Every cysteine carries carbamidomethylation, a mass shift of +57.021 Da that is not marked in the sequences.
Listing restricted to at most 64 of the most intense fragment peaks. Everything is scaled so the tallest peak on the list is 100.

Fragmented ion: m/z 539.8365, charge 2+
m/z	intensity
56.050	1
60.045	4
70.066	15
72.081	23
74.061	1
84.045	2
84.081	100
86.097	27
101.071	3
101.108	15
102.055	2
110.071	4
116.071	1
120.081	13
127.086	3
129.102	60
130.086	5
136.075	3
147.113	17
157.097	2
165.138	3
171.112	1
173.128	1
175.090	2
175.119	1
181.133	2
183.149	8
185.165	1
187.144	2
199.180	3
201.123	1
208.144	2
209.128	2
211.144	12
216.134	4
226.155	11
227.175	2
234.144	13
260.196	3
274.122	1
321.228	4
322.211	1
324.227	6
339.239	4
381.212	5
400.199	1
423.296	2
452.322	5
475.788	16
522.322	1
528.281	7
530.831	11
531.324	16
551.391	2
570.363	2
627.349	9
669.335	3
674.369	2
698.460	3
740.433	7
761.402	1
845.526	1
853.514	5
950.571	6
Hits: {"KPLIVFFSK": "99%"}
Theoretical neutral mass: 1077.6587 Da | Mass error: -0.2 ppm | Protein: 2-oxoglutarate dehydrogenase, mitochondrial (CNAG_03674, J9VKN8) | Protein positions: 847-855 | Protein's organism: Cryptococcus neoformans
Annotation:
m/z 84.081: imm(K-NH3)
m/z 129.102: y1-H2O
m/z 86.097: imm(L/I)
m/z 72.081: imm(V)
m/z 147.113: y1
m/z 531.324: parent-NH3++
m/z 475.788: y8++
m/z 70.066: imm(P)
m/z 101.108: a1
m/z 120.081: imm(F)
m/z 234.144: y2
m/z 211.144: int(PL)
m/z 226.155: b2
m/z 530.831: parent-H2O++
m/z 627.349: y5
m/z 183.149: int(PL-CO)
m/z 740.433: y6
m/z 528.281: y4
m/z 324.227: int(PLI)
m/z 950.571: y8
m/z 853.514: y7
m/z 130.086: y1-NH3
m/z 381.212: y3
m/z 452.322: b4
m/z 321.228: b3-H2O
m/z 216.134: y2-H2O
m/z 60.045: imm(S)
m/z 339.239: b3
m/z 199.180: int(LI-CO)
m/z 698.460: b6
m/z 209.128: b2-NH3
m/z 208.144: b2-H2O
m/z 551.391: b5
m/z 423.296: int(PLIV)
m/z 570.363: int(PLIVF)
m/z 227.175: int(LI)
m/z 845.526: b7
m/z 322.211: b3-NH3

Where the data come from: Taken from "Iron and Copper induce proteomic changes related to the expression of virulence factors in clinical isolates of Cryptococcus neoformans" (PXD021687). Species of origin: Cryptococcus neoformans VNI. Conditions of this sample: strain: clinical isolate 2807 (VNI); material: cytoplasmic protein extract of yeast cells; medium: minimal medium. Enzymatic digestion was performed using trypsin. The instrument used was Q Exactive HF.